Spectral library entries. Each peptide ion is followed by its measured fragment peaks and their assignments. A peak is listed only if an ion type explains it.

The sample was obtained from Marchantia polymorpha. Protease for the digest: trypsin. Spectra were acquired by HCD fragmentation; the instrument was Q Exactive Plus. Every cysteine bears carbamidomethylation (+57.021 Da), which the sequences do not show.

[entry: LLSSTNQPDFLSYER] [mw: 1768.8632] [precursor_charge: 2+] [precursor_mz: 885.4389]
Ion m/z | Rel. Int. | label
136.08 | 6 | Imm-Y
175.12 | 9 | y1
199.18 | 24 | a2
201.12 | 2 | internal LS
216.10 | 3 | internal TN
227.17 | 17 | b2
243.11 | 5 | internal NQ
296.20 | 2 | b3-H2O
304.16 | 4 | y2
314.21 | 6 | b3
344.15 | 2 | internal TNQ
383.23 | 3 | b4-H2O
390.16 | 3 | internal SSTN
467.22 | 6 | y3
484.27 | 2 | b5-H2O
554.25 | 15 | y4
568.77 | 2 | y9-H2O^2
598.32 | 2 | b6-H2O
616.33 | 3 | b6
667.34 | 7 | y5
726.37 | 2 | b7-H2O
727.36 | 3 | b7-NH3
744.39 | 6 | b7
814.41 | 13 | y6
876.43 | 3 | precursor-H2O^2
929.43 | 4 | y7
1008.48 | 2 | y8-H2O
1026.48 | 100 | y8
1136.54 | 2 | y9-H2O
1137.51 | 5 | y9-NH3
1154.54 | 14 | y9
1251.56 | 3 | y10-NH3
1268.59 | 17 | y10
1369.63 | 8 | y11
1456.67 | 8 | y12
1526.68 | 2 | y13-NH3
1543.69 | 17 | y13
Estimated confidence: very high, 99%

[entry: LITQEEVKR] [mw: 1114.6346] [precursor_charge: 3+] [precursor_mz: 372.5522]
Ion m/z | Rel. Int. | label
102.06 | 11 | Imm-E
175.12 | 59 | y1
199.18 | 99 | a2
227.18 | 14 | b2
303.21 | 13 | y2
385.71 | 28 | y6-H2O^2
386.20 | 32 | y6-NH3^2
394.72 | 15 | y6^2
402.28 | 13 | y3
436.24 | 14 | y7-H2O^2
445.24 | 80 | y7^2
501.78 | 17 | y8^2
531.33 | 29 | y4
660.37 | 100 | y5
788.42 | 23 | y6
Estimated confidence: very high, 99%

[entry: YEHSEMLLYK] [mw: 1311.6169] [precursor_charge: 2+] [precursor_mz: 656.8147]
Ion m/z | Rel. Int. | label
102.06 | 7 | Imm-E
110.07 | 66 | Imm-H
129.10 | 48 | y1-H2O
130.09 | 29 | y1-NH3
136.08 | 90 | Imm-Y
147.11 | 55 | y1
225.10 | 9 | internal HS
249.10 | 6 | internal EH-H2O
265.12 | 28 | a2
267.11 | 7 | internal EH
292.17 | 6 | y2-H2O
293.11 | 7 | b2
310.18 | 55 | y2
412.16 | 9 | b3-H2O
423.26 | 11 | y3
430.17 | 27 | b3
461.20 | 6 | internal SEML
501.76 | 24 | y8-H2O^2
510.76 | 100 | y8^2
517.20 | 7 | b4
536.34 | 5 | y4
566.28 | 13 | y9-H2O^2
575.28 | 12 | y9^2
646.24 | 7 | b5
647.81 | 8 | precursor-H2O^2
648.31 | 9 | precursor-H2O^2 isotope
777.29 | 20 | b6
796.42 | 11 | y6
883.46 | 54 | y7
890.37 | 32 | b7
1003.45 | 19 | b8
1020.52 | 26 | y8
Estimated confidence: very high, 99%

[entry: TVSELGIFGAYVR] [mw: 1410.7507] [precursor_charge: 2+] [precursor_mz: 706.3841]
Ion m/z | Rel. Int. | label
102.06 | 3 | Imm-E
120.08 | 10 | Imm-F
136.08 | 7 | Imm-Y
173.13 | 100 | a2
175.12 | 14 | y1
189.09 | 5 | internal SE-CO
199.07 | 3 | internal SE-H2O
201.12 | 56 | b2
215.14 | 5 | internal EL-CO
217.08 | 24 | internal SE
243.13 | 5 | internal EL
263.14 | 3 | internal YV
270.14 | 7 | b3-H2O
274.19 | 4 | y2
288.15 | 8 | b3
312.15 | 6 | internal SEL-H2O
330.16 | 13 | internal SEL
387.19 | 6 | internal SELG
389.20 | 3 | a4
399.19 | 15 | b4-H2O
417.20 | 11 | b4
437.25 | 6 | y3
502.29 | 3 | a5
508.29 | 4 | y4
512.27 | 6 | b5-H2O
530.28 | 3 | b5
565.31 | 28 | y5
569.29 | 8 | b6-H2O
697.37 | 2 | precursor-H2O^2
712.37 | 57 | y6
825.46 | 17 | y7
882.48 | 90 | y8
995.56 | 29 | y9
1124.60 | 10 | y10
1211.64 | 55 | y11
Estimated confidence: very high, 99%

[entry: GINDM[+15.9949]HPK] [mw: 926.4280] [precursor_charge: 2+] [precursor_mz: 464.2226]
Ion m/z | Rel. Int. | label
110.07 | 15 | Imm-H
129.10 | 29 | y1-H2O
130.09 | 14 | y1-NH3
143.12 | 100 | a2
147.11 | 33 | y1
171.11 | 18 | b2
226.15 | 3 | y2-H2O
244.17 | 20 | y2
333.64 | 5 | b6-H2O^2
370.65 | 3 | y6-NH3^2
379.17 | 8 | y6^2
514.17 | 5 | internal NDM[+15.9949]H
528.26 | 7 | y4
579.29 | 3 | y5-CH4SO
643.29 | 7 | y5
693.33 | 15 | y6-CH4SO
740.30 | 6 | y6-NH3
757.33 | 29 | y6
Estimated confidence: very high, 99%